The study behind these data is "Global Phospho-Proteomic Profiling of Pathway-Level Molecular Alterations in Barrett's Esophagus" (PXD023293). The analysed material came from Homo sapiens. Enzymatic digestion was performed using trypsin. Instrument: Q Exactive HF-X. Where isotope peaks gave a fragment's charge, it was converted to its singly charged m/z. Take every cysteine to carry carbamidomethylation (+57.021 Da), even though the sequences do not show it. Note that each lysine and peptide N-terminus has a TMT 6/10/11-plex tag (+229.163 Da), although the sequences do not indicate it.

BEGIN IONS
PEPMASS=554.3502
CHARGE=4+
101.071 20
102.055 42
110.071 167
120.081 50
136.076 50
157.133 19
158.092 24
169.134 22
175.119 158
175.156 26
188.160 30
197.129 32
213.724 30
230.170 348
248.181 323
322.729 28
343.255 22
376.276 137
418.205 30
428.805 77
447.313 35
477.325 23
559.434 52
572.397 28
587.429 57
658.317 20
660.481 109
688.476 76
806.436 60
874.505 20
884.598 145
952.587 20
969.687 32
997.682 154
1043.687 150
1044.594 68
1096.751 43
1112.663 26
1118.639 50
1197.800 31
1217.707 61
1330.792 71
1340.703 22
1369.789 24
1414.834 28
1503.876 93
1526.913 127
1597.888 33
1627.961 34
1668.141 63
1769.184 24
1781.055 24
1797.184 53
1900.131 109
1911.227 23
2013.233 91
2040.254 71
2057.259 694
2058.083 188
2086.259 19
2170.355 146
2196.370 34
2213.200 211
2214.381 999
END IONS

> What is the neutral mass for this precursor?
The m/z less the proton mass (1.00728), all multiplied by 4, is 2213.372 Da.

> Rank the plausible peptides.
KTPVIVTLKENER
Posterior probability: 99%
Runners-up: n/a

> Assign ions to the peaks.
102.06 -> imm(E), 158.09 -> y1-NH3, 175.12 -> y1, 230.17 -> intact tag, 418.21 -> y3, 559.43 -> a1, 572.40 -> int(TLK), 587.43 -> b1, 660.48 -> a2, 688.48 -> b2, 884.60 -> b4, 969.69 -> a5, 997.68 -> b5, 1096.75 -> b6, 1118.64 -> y7, 1197.80 -> b7, 1217.71 -> y8, 1330.79 -> y9, 1526.91 -> y11, 1627.96 -> y12, 1668.14 -> b9, 1769.18 -> a10, 1797.18 -> b10, 1911.23 -> b11, 2040.25 -> b12, 2214.38 -> parent

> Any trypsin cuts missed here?
Total missed: 2 (after K1 and K9).